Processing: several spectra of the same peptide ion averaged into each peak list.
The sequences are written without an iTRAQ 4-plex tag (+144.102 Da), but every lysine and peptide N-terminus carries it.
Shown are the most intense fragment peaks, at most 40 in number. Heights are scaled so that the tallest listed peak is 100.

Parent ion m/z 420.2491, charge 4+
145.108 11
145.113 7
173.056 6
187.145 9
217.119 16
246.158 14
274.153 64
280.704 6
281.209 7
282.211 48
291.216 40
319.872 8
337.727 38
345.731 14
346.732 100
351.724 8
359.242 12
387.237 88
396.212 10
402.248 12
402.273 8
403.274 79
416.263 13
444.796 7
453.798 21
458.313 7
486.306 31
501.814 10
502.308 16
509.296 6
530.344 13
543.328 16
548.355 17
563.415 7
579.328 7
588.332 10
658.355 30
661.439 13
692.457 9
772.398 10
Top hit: EIVGDNTIEKK
P(correct): 0.99
Theoretical neutral mass: 1676.9674 Da
Share of listed intensity explained: 81%
Bond coverage: 10 of 10
Residues whose order the peaks leave open: none
Peak identities:
ion	m/z
y1 +K	291.216
y2 +K	563.415
y2++	282.211
y3 +E	692.457
y3++	346.732
y4++ +I	403.274
y5++ +T	453.798
b1 +E	274.153
b2 +I	387.237
b3 +V	486.306
b4 +G	543.328
b5 +D	658.355
b6 +N	772.398
y3-H2O++	337.727
y5-H2O++	444.796
y6-H2O++	501.814
y6-NH3++	502.308
y8-NH3++	588.332
a1	246.158
a2	359.242
a3	458.313
int GD	173.056
int EK	402.248
whole tag	145.108

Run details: The sample under study is from Plasmodium falciparum. MS/MS fragmentation: HCD.